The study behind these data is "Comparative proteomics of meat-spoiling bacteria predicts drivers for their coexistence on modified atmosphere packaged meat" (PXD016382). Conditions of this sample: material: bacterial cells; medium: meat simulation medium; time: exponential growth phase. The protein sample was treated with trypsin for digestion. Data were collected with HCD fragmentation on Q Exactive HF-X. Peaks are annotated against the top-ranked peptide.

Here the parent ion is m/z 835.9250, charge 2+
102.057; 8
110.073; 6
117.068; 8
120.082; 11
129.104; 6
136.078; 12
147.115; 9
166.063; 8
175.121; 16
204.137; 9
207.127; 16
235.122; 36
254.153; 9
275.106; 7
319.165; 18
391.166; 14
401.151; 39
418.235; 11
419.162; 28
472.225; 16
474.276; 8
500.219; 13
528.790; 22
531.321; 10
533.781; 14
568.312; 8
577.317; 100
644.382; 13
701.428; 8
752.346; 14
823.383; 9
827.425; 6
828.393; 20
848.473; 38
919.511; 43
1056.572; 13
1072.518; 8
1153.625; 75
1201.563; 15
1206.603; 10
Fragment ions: 175.121 [y1 +R] | 474.276 [y4 +GLE] | 644.382 [y6 +GL] | 848.473 [y8 +GF] | 919.511 [y9 +A] | 1056.572 [y10 +H] | 528.790 [y10++] | 1153.625 [y11 +P] | 577.317 [y11++] | 275.106 [b2 +[Gln->pyro-Glu]-QY] | 419.162 [b4 +GS] | 752.346 [b7 +VPH] | 823.383 [b8 +A] | 568.312 [y11-H2O++] | 401.151 [b4-H2O] | 500.219 [b5-H2O] | 391.166 [a4] | 207.127 [int(PH-CO)] | 235.122 [int(PH)] | 102.057 [imm. E] | 110.073 [imm. H] | 120.082 [imm. F] | 136.078 [imm. Y]
Putative peptide: [Gln->pyro-Glu]-QYGSVPHAGFGLGLER (prob. 99%)
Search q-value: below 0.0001
Observed mass: 1669.835 Da
Residues whose order the peaks leave open: Q1-Y2, G3-S4, G9-F10, G11-L12, G13-E15